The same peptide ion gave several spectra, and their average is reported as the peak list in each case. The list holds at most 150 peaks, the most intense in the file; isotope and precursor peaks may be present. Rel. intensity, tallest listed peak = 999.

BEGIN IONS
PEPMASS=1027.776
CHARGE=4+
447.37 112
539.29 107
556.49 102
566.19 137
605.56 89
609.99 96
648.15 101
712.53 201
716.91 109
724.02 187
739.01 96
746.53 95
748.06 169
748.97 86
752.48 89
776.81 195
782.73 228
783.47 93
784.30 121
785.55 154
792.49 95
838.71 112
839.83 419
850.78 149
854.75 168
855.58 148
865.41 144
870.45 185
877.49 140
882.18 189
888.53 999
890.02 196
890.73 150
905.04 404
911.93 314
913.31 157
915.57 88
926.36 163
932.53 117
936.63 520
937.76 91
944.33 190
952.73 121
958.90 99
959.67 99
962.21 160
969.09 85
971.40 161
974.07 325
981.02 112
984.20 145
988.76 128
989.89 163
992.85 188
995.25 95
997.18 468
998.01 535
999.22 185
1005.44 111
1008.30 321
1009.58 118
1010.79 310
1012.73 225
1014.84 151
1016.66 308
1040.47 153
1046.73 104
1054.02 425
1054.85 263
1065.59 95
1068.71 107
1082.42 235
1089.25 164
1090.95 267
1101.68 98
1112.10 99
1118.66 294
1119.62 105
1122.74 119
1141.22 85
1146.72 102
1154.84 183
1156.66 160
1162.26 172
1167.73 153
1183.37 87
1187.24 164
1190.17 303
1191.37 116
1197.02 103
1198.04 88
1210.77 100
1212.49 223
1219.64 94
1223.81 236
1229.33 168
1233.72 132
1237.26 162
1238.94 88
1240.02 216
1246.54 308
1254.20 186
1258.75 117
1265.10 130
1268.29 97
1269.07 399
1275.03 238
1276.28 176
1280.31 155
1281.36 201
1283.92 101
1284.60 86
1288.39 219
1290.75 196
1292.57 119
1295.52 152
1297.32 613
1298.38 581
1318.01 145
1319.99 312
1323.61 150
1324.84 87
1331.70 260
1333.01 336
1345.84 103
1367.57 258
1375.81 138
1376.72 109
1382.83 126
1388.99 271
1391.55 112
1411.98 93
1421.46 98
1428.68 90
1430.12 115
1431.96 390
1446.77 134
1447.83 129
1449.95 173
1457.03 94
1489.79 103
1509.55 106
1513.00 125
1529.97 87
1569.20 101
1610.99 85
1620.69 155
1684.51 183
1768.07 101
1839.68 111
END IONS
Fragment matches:
566.19 → y2 +DK[iTRAQ8plex]
971.40 → y5 +EFE
1246.54 → y7 +C[Carbamidomethyl]D
1446.77 → y9 +AE
712.53 → b7++
748.06 → b8++ +A
839.83 → b10++ +AI
998.01 → b12++ +EW
1054.02 → b13++ +L
1118.66 → b14++ +E
1331.70 → b18++
1367.57 → b19++ +A
1431.96 → b20++ +E
1569.20 → b22++ +C[Carbamidomethyl]D
1447.83 → y9 isotope
Rank 1: [iTRAQ8plex]-K[iTRAQ8plex]IEDSIEAAIEWLEANQLAEC[Carbamidomethyl]DEFEDK[iTRAQ8plex] (99%)
Modifications: an iTRAQ 8-plex tag on the N-terminus, an iTRAQ 8-plex tag on K1, carbamidomethylation on C21 and an iTRAQ 8-plex tag on K27
Elemental formula: C159[13C]21H283N42[15N]3O61S
Intensity explained: 15%
Bonds covered: 11 of 26
From protein: Heat shock 70 kDa protein 3 (HSP70-3, O65719)
Residues: 575-601
Taxon: Arabidopsis thaliana
Residues the ladder does not order: K1-E7, A9-I10, E11-W12, A15-L18, C21-D22, E23-E25, D26-K27

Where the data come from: The sample analysed here came from Arabidopsis thaliana. MS/MS fragmentation: CID. Fragment tolerance: 0.5 m/z.